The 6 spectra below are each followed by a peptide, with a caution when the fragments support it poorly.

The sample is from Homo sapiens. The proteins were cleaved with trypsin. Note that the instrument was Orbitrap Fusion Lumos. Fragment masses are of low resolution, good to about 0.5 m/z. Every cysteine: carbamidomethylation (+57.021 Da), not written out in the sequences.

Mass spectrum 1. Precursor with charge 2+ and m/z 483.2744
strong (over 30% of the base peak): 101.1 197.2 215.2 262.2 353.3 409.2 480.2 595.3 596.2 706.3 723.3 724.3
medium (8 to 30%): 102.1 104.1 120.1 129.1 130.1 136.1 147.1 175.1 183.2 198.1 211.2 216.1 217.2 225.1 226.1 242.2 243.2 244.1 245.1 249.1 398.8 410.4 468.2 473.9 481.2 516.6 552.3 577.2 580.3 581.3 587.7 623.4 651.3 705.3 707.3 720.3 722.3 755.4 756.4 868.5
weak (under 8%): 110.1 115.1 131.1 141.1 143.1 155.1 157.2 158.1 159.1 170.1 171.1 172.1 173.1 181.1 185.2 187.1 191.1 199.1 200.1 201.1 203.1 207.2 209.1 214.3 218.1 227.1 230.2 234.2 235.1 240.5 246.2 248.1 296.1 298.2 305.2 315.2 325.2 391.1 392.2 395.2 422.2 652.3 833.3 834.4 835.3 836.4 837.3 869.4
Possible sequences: unidentified

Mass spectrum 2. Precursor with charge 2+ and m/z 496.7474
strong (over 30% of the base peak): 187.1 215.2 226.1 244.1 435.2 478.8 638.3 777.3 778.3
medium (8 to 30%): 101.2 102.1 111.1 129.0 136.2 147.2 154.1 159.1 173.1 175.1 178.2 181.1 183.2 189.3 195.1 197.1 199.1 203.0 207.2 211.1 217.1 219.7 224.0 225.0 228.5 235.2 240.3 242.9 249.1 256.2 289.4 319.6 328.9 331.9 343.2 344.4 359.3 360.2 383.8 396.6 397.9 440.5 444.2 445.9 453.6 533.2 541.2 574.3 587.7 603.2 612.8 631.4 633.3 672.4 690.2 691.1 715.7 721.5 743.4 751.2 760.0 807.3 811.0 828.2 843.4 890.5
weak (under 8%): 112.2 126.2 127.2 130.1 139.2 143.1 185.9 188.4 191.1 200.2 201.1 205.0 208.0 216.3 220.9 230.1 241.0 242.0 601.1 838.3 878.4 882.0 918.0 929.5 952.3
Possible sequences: no confident match

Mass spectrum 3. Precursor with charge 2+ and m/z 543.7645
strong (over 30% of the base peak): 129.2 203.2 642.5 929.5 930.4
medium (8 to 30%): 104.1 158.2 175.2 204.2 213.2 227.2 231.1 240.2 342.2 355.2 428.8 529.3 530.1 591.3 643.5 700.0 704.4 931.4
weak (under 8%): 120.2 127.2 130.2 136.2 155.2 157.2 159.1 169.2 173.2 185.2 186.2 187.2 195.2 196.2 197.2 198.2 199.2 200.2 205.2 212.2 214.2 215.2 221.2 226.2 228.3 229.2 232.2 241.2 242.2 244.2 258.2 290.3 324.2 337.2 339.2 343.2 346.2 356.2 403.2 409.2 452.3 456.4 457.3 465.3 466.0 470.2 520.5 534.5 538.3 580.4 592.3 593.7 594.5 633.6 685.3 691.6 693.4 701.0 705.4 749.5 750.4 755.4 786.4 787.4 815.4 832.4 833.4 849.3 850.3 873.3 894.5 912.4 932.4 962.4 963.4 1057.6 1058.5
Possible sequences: {"GVGSTFESFR": "80%"}
Labelled peaks: {"175.2": "y(1)", "409.2": "y(3)", "538.3": "y(4)", "685.3": "y(5)", "786.4": "y(6)", "873.3": "y(7)", "930.4": "y(8)", "158.2": "y(1)-NH3", "129.2": "a(2)", "787.4": "y(6) 13C", "931.4": "y(8) 13C"}

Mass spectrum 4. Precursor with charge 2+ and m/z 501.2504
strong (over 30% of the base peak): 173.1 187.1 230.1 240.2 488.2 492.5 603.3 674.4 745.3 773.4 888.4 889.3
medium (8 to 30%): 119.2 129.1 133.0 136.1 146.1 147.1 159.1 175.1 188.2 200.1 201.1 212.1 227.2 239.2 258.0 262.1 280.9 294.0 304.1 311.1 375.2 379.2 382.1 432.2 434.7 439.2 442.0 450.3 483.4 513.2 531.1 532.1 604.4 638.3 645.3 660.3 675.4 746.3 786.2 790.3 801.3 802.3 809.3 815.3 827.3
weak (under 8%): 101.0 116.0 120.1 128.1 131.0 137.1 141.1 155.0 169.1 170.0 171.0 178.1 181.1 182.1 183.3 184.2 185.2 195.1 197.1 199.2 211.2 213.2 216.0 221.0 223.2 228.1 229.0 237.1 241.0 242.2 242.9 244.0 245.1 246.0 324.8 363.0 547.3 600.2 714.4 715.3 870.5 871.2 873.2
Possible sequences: unassigned

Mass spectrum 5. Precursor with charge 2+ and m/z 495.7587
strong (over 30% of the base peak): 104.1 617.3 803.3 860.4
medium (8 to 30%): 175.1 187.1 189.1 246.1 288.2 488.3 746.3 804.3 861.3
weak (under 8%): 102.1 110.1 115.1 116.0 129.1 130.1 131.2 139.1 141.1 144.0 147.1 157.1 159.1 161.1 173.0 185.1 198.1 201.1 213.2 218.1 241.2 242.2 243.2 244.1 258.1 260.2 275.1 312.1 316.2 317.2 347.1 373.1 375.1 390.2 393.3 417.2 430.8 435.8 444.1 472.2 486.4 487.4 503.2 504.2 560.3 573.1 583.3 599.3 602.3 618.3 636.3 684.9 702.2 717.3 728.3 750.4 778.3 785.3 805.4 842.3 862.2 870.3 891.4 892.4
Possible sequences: {"VSSDVIDQK": "99%"}
Precursor mass error: -0.1 ppm; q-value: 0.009; Source protein: Eukaryotic translation initiation factor 3 subunit L (EIF3L, Q9Y262); Order not fixed by the main ion series: none
Labelled peaks: {"147.1": "y(1)", "275.1": "y(2)", "390.2": "y(3)", "503.2": "y(4)", "602.3": "y(5)", "717.3": "y(6)", "891.4": "y(8)", "187.1": "b(2)", "488.3": "b(5)", "129.1": "y(1)-H2O", "258.1": "y(2)-NH3", "373.1": "y(3)-NH3", "159.1": "a(2)", "246.1": "a(3)", "892.4": "y(8) 13C"}

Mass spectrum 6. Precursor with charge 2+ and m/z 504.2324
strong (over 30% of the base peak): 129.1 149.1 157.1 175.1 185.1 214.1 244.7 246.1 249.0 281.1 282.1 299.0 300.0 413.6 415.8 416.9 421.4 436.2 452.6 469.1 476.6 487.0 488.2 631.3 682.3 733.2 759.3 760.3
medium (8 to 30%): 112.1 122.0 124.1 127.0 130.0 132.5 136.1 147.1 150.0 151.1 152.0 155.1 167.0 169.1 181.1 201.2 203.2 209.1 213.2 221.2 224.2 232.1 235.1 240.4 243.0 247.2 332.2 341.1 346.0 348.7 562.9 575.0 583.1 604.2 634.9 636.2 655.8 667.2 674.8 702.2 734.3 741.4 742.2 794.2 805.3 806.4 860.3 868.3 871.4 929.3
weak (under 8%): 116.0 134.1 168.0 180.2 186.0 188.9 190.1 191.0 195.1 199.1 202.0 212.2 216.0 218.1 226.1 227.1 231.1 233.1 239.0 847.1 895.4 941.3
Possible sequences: no confident match